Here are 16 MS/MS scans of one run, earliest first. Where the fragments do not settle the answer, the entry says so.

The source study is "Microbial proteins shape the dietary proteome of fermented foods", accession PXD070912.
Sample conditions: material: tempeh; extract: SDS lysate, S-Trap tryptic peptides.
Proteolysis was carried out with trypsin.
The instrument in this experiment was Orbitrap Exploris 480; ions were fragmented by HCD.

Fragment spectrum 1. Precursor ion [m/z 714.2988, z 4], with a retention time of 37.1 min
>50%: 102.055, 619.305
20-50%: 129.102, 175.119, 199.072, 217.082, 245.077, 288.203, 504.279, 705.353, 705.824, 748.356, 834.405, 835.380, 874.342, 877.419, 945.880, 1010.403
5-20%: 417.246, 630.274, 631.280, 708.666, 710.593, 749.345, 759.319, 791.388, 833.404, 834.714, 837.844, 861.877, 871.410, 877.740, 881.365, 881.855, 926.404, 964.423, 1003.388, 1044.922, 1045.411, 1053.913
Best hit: KQEEDEDEEQ(deam)QRESEESEDSELR
Chance of being right: 50%
Not ruled out: KQEEDEDEEQQ(deam)RESEESEDSELR (45%)
The doubt is over which residue is modified.
Fragment assignments (best match): 102.055 -> immonium E | 175.119 -> y1 | 199.072 -> internal-ES-H2O | 217.082 -> internal-ES | 245.077 -> internal-ED | 288.203 -> y2 | 417.246 -> y3 | 504.279 -> y4 | 619.305 -> y5 | 630.274 -> b5 | 748.356 -> y6 | 759.319 -> b6 | 835.380 -> y7 | 837.844 -> b13²⁺ | 861.877 -> y14²⁺ | 874.342 -> b7 | 881.365 -> b14²⁺ | 926.404 -> y15²⁺ | 945.880 -> b15²⁺ | 964.423 -> y8 | 1003.388 -> b8 | 1010.403 -> b16²⁺ | 1045.411 -> b17-NH3²⁺ | 1053.913 -> b17²⁺

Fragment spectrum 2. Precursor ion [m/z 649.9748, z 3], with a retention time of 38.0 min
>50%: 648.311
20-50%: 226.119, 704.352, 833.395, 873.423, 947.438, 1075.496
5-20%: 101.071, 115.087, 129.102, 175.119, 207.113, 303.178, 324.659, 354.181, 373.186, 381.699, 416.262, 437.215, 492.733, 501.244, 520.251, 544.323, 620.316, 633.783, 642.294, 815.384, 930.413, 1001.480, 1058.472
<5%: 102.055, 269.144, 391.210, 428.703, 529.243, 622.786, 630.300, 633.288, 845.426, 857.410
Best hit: SFREQPQQNEC(cam)QIQR
Chance of being right: 99%
Not ruled out: none close
Fragment assignments: 101.071 -> immonium Q | 102.055 -> immonium E | 175.119 -> y1 | 207.113 -> a2 | 226.119 -> internal-QP | 303.178 -> y2 | 324.659 -> b5²⁺ | 373.186 -> b6²⁺ | 391.210 -> b3 | 416.262 -> y3 | 428.703 -> b7-NH3²⁺ | 437.215 -> b7²⁺ | 492.733 -> b8-NH3²⁺ | 501.244 -> b8²⁺ | 520.251 -> b4 | 529.243 -> y8-H2O²⁺ | 544.323 -> y4 | 620.316 -> a5 | 622.786 -> b10²⁺ | 630.300 -> b5-H2O | 642.294 -> y10-NH3²⁺ | 648.311 -> b5 | 704.352 -> y5 | 815.384 -> y6-H2O | 833.395 -> y6 | 845.426 -> a7 | 857.410 -> y13²⁺ | 873.423 -> b7 | 930.413 -> y7-NH3 | 947.438 -> y7 | 1001.480 -> b8 | 1058.472 -> y8-NH3 | 1075.496 -> y8

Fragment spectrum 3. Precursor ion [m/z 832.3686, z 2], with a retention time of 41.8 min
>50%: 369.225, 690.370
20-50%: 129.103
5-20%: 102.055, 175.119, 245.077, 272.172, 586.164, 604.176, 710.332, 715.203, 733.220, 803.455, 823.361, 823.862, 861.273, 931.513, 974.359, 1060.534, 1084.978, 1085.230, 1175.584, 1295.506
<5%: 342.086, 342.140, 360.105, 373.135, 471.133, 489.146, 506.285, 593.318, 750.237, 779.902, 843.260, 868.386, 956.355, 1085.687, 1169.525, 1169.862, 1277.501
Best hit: EDDEDEQIPSHPPR
Chance of being right: 99%
Not ruled out: none close
Fragment assignments: 102.055 -> a1 | 175.119 -> y1 | 245.077 -> b2 | 272.172 -> y2 | 360.105 -> b3 | 369.225 -> y3 | 373.135 -> internal-DEQ | 471.133 -> b4-H2O | 489.146 -> b4 | 506.285 -> y4 | 586.164 -> b5-H2O | 593.318 -> y5 | 604.176 -> b5 | 690.370 -> y6 | 710.332 -> y12²⁺ | 715.203 -> b6-H2O | 733.220 -> b6 | 803.455 -> y7 | 823.361 -> precursor-H2O²⁺ | 823.862 -> precursor-H2O²⁺ 13C | 843.260 -> b7-H2O | 861.273 -> b7 | 931.513 -> y8 | 956.355 -> b8-H2O | 974.359 -> b8 | 1175.584 -> y10 | 1277.501 -> b11-H2O | 1295.506 -> b11

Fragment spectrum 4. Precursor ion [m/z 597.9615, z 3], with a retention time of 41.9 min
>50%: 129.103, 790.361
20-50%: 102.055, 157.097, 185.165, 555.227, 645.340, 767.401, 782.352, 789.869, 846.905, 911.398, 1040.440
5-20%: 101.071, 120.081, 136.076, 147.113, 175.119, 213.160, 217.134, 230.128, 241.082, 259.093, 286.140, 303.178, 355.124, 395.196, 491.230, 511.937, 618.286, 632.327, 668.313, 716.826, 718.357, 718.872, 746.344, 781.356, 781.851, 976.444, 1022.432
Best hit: VLFSREEGQQQ(deam)GEQR
Chance of being right: 85%
Not ruled out: VLFSREEGQQQGEQ(deam)R (5%)
The doubt is over which residue is modified.
Fragment assignments (best match): 101.071 -> immonium Q | 102.055 -> immonium E | 120.081 -> immonium F | 175.119 -> y1 | 185.165 -> a2 | 213.160 -> b2 | 303.178 -> y2 | 618.286 -> y5 | 716.826 -> y12²⁺ | 746.344 -> y6 | 781.356 -> y13-H2O²⁺ | 781.851 -> y13-NH3²⁺ | 782.352 -> y13-NH3²⁺ 13C | 790.361 -> y13²⁺ | 846.905 -> y14²⁺

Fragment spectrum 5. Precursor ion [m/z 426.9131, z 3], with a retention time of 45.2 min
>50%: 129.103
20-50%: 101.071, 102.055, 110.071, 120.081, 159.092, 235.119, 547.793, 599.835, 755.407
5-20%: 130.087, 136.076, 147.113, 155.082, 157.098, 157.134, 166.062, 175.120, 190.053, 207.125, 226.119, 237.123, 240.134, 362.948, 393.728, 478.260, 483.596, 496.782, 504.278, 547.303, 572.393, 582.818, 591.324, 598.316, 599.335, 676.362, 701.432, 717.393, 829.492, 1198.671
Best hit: IATYQEGVKLR as its M+1 isotope
Chance of being right: 98%
Not ruled out: none close
Fragment assignments: 101.071 -> immonium Q | 102.055 -> immonium E | 136.076 -> immonium Y | 157.134 -> a2 | 175.120 -> y1 | 496.782 -> y8²⁺ | 547.303 -> y9²⁺ | 572.393 -> y5 | 701.432 -> y6 | 829.492 -> y7

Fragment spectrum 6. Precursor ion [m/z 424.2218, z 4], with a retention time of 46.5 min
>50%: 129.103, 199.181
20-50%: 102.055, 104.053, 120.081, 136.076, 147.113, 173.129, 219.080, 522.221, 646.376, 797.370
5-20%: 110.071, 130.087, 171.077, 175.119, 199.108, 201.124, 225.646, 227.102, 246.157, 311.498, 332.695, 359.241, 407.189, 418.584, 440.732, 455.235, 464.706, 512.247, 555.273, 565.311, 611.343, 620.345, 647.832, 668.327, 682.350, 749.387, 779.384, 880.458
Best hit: MAKPEASVTDVDFKR
Chance of being right: 90%
Not ruled out: none close
Fragment assignments: 102.055 -> immonium E | 104.053 -> immonium M | 120.081 -> immonium F | 175.119 -> y1 | 225.646 -> y3²⁺ | 332.695 -> y5²⁺ | 440.732 -> y7²⁺ | 455.235 -> y12³⁺ | 565.311 -> y4 | 646.376 -> y5-H2O | 682.350 -> y12²⁺ | 880.458 -> y7

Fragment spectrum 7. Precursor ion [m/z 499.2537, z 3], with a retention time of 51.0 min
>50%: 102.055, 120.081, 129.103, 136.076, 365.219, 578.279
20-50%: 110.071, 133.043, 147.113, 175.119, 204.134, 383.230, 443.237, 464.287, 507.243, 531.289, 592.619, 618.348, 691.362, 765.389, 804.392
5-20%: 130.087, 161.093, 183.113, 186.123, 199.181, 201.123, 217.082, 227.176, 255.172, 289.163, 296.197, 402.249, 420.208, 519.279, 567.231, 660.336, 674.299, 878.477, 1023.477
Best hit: GKDFNELIASGSEK as its M+1 isotope
Chance of being right: 45%
Not ruled out: GKDFNELLASGSEK as its M+1 isotope (45%)
I/L variants: identical fragment masses.
Fragment assignments (best match): 102.055 -> immonium E | 120.081 -> immonium F | 129.103 -> y1-H2O | 130.087 -> y1-NH3 | 147.113 -> y1 | 186.123 -> b2 | 420.208 -> y4 | 507.243 -> y5 | 578.279 -> y6 | 691.362 -> y7 | 804.392 -> b7

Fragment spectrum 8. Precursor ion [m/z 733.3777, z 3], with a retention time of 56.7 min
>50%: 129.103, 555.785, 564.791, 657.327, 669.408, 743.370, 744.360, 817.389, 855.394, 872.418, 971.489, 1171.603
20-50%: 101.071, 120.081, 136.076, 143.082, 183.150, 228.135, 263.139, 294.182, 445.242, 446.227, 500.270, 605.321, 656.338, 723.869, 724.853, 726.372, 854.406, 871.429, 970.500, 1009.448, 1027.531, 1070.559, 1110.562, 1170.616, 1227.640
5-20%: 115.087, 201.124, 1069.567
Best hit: AALGKDTC(cam)PITVVQSPN(deam)PNSK
Chance of being right: 45%
Not ruled out: AALGKDTC(cam)PITVVQSPNPN(deam)SK (30%)
The doubt is over which residue is modified.
Fragment assignments (best match): 101.071 -> immonium Q | 115.087 -> a2 | 129.103 -> y1-H2O | 143.082 -> b2 | 201.124 -> internal-TV | 228.135 -> internal-VQ | 445.242 -> y4 | 555.785 -> b11-H2O²⁺ | 564.791 -> b11²⁺ | 605.321 -> b12-H2O²⁺ | 657.327 -> y6 | 744.360 -> y7 | 817.389 -> b8 | 854.406 -> y8-H2O | 855.394 -> y8-NH3 | 872.418 -> y8 | 971.489 -> y9 | 1027.531 -> b10 | 1070.559 -> y10 | 1110.562 -> b11-H2O | 1171.603 -> y11 | 1227.640 -> b12

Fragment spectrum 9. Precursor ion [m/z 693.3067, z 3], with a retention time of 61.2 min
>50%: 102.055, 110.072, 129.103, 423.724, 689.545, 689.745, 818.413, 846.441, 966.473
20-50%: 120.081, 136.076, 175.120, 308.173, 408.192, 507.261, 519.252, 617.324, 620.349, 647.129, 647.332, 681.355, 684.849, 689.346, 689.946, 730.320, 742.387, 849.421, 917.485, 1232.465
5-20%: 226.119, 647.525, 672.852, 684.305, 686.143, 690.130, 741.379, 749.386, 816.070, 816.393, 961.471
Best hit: C(pyrocam)KETEVEEEDPELVTC(cam)K
Chance of being right: 35%
Not ruled out: none close
Fragment assignments: 102.055 -> immonium E | 129.103 -> y1-H2O | 408.192 -> y3 | 423.724 -> y7²⁺ | 507.261 -> y4 | 620.349 -> y5 | 749.386 -> y6 | 846.441 -> y7 | 961.471 -> y8 | 1232.465 -> b10

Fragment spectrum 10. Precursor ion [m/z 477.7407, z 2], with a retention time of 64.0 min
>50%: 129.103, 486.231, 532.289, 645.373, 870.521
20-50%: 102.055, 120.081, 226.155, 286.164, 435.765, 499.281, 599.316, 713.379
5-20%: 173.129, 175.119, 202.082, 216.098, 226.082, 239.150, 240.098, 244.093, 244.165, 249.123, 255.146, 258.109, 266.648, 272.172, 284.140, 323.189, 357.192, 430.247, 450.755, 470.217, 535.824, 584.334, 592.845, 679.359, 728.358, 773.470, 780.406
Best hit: SSTFPYPR
Chance of being right: 99%
Not ruled out: none close
Fragment assignments: 120.081 -> immonium F | 175.119 -> y1 | 255.146 -> y2-NH3 | 258.109 -> b3-H2O | 266.648 -> y4²⁺ | 272.172 -> y2 | 532.289 -> y4 | 679.359 -> y5 | 780.406 -> y6

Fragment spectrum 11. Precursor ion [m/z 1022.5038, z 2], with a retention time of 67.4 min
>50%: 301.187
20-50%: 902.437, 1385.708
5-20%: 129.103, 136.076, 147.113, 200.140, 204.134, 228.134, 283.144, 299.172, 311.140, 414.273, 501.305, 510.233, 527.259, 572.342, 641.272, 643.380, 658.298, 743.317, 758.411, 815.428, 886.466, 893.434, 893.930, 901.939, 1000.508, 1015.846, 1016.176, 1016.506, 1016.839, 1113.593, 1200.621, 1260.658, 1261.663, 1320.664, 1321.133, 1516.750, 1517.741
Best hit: NLANNMGQSLNAGN(deam)AASLPGK as its M+1 isotope
Chance of being right: 90%
Not ruled out: none close
Fragment assignments: 129.103 -> y1-H2O | 147.113 -> y1 | 200.140 -> a2 | 204.134 -> y2 | 228.134 -> b2 | 299.172 -> b3 | 301.187 -> y3 | 414.273 -> y4 | 501.305 -> y5 | 510.233 -> b5-NH3 | 527.259 -> b5 | 572.342 -> y6 | 641.272 -> b6-NH3 | 643.380 -> y7 | 658.298 -> b6 | 758.411 -> y8 | 815.428 -> y9 | 886.466 -> y10 | 1000.508 -> y11 | 1113.593 -> y12 | 1200.621 -> y13 | 1385.708 -> y15 | 1516.750 -> y16 | 1517.741 -> y16 13C

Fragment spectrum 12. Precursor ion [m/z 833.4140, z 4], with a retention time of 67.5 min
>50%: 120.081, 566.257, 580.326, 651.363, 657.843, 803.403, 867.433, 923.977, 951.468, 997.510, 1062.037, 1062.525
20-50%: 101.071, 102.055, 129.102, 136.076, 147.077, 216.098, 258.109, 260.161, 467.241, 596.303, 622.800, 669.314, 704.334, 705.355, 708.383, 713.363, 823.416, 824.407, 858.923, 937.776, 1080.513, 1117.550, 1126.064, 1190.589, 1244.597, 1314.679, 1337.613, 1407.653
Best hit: RFYLAGN(deam)QEQEFLQYQPQKQQGGTQSQK
Chance of being right: 98%
Not ruled out: none close
Fragment assignments: 101.071 -> immonium Q | 102.055 -> immonium E | 120.081 -> immonium F | 129.102 -> y1-H2O | 136.076 -> immonium Y | 216.098 -> internal-QS | 258.109 -> internal-QE | 467.241 -> b3 | 580.326 -> b4 | 651.363 -> b5 | 657.843 -> y12²⁺ | 669.314 -> b11²⁺ | 705.355 -> y7 | 708.383 -> b6 | 713.363 -> y13-NH3²⁺ | 803.403 -> y14²⁺ | 823.416 -> b7 | 858.923 -> y15-NH3²⁺ | 867.433 -> y15²⁺ | 923.977 -> y16²⁺ | 951.468 -> b8 | 997.510 -> y17²⁺ | 1062.037 -> y18²⁺ | 1080.513 -> b9 | 1117.550 -> y19-NH3²⁺ | 1126.064 -> y19²⁺ | 1190.589 -> y20²⁺ | 1314.679 -> y12 | 1337.613 -> b11

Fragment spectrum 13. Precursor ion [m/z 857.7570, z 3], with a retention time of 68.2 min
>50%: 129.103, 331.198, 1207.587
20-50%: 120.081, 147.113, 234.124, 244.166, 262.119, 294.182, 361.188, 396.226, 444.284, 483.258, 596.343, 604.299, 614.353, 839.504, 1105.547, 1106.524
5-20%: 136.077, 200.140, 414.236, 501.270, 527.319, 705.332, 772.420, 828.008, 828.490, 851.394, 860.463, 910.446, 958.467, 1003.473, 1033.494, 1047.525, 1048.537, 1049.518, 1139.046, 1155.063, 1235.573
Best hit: NFVSEKVNDMAKPEASVTDVDFK as its M+1 isotope
Chance of being right: 90%
Not ruled out: none close
Fragment assignments: 120.081 -> immonium F | 129.103 -> y1-H2O | 147.113 -> y1 | 200.140 -> internal-AK | 234.124 -> a2 | 262.119 -> b2 | 294.182 -> y2 | 361.188 -> b3 | 604.299 -> y11²⁺ | 910.446 -> y8 | 1033.494 -> b9 | 1105.547 -> y20²⁺ | 1139.046 -> b21²⁺ | 1155.063 -> y21²⁺ | 1207.587 -> y11 | 1235.573 -> b11

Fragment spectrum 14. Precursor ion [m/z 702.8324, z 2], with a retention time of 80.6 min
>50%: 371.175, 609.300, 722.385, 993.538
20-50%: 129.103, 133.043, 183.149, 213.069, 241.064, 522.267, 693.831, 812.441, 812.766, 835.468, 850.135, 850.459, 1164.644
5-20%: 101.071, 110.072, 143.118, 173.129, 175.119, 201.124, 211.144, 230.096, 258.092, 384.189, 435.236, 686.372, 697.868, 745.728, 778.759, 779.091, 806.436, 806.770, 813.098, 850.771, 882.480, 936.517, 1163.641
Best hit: QFQNQDIFHDL
Chance of being right: 40%
Not ruled out: none close
Fragment assignments: 101.071 -> a1 | 110.072 -> immonium H | 371.175 -> y6-H2O²⁺ | 384.189 -> y3 | 693.831 -> precursor-H2O²⁺

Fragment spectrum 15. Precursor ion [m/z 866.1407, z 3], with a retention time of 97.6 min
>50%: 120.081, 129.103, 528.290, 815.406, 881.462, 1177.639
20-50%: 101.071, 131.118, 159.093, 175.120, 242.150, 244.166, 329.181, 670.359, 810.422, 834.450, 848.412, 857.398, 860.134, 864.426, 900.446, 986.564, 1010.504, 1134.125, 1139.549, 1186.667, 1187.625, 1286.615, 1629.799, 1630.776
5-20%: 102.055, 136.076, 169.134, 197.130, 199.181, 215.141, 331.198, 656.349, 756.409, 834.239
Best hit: LQSPDDERKQIVTVEGGLSVISPK as its M+1 isotope
Chance of being right: 70%
Not ruled out: none close
Fragment assignments: 101.071 -> immonium Q | 102.055 -> immonium E | 129.103 -> y1-H2O | 242.150 -> b2 | 244.166 -> y2 | 329.181 -> b3 | 331.198 -> y3 | 860.134 -> precursor-NH3³⁺ | 986.564 -> y10 | 1134.125 -> y21²⁺ | 1177.639 -> y22²⁺ | 1186.667 -> y12

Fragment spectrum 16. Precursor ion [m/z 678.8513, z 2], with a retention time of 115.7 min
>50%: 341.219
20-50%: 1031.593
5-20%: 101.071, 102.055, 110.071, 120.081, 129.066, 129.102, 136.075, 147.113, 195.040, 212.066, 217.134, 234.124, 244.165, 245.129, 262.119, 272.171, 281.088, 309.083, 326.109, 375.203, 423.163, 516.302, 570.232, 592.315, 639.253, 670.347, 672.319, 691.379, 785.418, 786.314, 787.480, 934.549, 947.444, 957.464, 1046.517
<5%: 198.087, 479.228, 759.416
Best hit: N(-nh3)NNPFSFLVPPK
Chance of being right: 35%
Not ruled out: NN(-nh3)NPFSFLVPPK (35%)
The doubt is over which residue is modified.
Fragment assignments (best match): 120.081 -> immonium F | 129.102 -> y1-H2O | 147.113 -> y1 | 195.040 -> b2-NH3 | 212.066 -> b2 | 217.134 -> internal-PF-CO | 244.165 -> y2 | 245.129 -> internal-PF | 309.083 -> b3-NH3 | 326.109 -> b3 | 341.219 -> y3 | 423.163 -> b4 | 479.228 -> internal-PFSF | 516.302 -> y9²⁺ | 570.232 -> b5 | 592.315 -> internal-PFSFL | 639.253 -> b6-H2O | 691.379 -> internal-PFSFLV | 786.314 -> b7-H2O | 934.549 -> y8 | 1031.593 -> y9